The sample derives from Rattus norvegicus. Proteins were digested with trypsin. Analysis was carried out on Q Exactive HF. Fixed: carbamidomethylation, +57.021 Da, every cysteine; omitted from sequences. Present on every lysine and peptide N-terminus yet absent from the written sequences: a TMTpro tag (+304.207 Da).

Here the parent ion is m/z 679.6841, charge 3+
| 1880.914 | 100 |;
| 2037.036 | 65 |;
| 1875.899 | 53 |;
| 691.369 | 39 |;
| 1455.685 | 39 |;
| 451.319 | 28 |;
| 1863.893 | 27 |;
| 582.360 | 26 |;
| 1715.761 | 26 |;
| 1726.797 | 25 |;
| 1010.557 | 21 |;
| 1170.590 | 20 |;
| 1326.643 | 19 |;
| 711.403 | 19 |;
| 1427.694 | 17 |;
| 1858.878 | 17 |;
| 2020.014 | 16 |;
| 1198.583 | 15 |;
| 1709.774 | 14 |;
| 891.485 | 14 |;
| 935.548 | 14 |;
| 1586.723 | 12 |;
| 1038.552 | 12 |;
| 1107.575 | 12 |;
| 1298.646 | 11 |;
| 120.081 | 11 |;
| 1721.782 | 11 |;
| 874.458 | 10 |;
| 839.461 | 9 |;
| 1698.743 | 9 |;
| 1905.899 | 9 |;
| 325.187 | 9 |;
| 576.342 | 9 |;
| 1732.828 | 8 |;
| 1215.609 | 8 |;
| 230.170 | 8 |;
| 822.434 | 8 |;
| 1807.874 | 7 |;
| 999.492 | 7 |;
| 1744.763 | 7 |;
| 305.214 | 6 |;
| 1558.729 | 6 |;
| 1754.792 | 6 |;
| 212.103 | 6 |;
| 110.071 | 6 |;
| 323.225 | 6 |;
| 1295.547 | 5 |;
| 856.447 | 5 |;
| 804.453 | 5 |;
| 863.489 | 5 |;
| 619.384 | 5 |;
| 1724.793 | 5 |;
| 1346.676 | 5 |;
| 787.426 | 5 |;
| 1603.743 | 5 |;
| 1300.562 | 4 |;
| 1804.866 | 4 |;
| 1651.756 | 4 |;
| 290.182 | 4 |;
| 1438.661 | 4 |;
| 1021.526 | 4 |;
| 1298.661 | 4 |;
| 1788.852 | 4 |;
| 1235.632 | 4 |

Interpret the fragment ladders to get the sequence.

The 3+ precursor ion, m/z 679.6841, has neutral mass 2036.030 Da.

y ladder from the C-terminus, baseline water + proton = 19.018:
y1 451.319: +432.301 = K(+304.21)
y2 582.360: +131.041 = M
y3 711.403: +129.043 = E
y4 839.461: +128.058 = Q
y5 999.492: +160.031 = C(+57.02)
y? 1346.676: +347.184 = a stretch that the mass alone does not identify
How far from the last y ion to MH+? 690.36 = a stretch that the mass alone does not identify

b series from the N-terminal end, starting value H+ (1.007):
b2 576.342: +575.335 = a gap consistent with D + R, after taking off the terminal +304.21
b3 691.369: +115.027 = D
b4 804.453: +113.084 = L/I
b5 891.485: +87.032 = S
b6 1038.552: +147.067 = F
b7 1198.583: +160.031 = C(+57.02)
b8 1326.643: +128.060 = Q
b9 1455.685: +129.042 = E
b10 1586.723: +131.038 = M
From the last b ion to the whole peptide (MH+, less water): 432.30 = K(+304.21)

From these steps alone: (575.335 Da)DLSFCQEMK. Leu and Ile weigh the same, so both are written L.

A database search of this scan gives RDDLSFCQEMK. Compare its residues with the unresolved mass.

(+304.21)-RD weighs 575.335, for the gap of 575.335.
Peptide mass: 2036.032 Da (calculated).

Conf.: near certain
Peaks accounted for: 451.319 [y1+]; 582.360 [y2+]; 711.403 [y3+]; 839.461 [y4+]; 999.492 [y5+]; 1346.676 [y8+]; 576.342 [b2+]; 691.369 [b3+]; 804.453 [b4+]; 891.485 [b5+]; 1038.552 [b6+]; 1198.583 [b7+]; 1326.643 [b8+]; 1455.685 [b9+]; 1586.723 [b10+]; 822.434 [y4-NH3+]; 1558.729 [y10-H2O+]; 787.426 [b4-NH3+]; 874.458 [b5-NH3+]; 1021.526 [b6-NH3+]; 1438.661 [b9-NH3+]; 863.489 [a5+]; 1010.557 [a6+]; 1170.590 [a7+]; 1298.646 [a8+]; 1427.694 [a9+]; 2037.036 [precursor+]; 120.081 [Imm-F]; 305.214 [whole tag]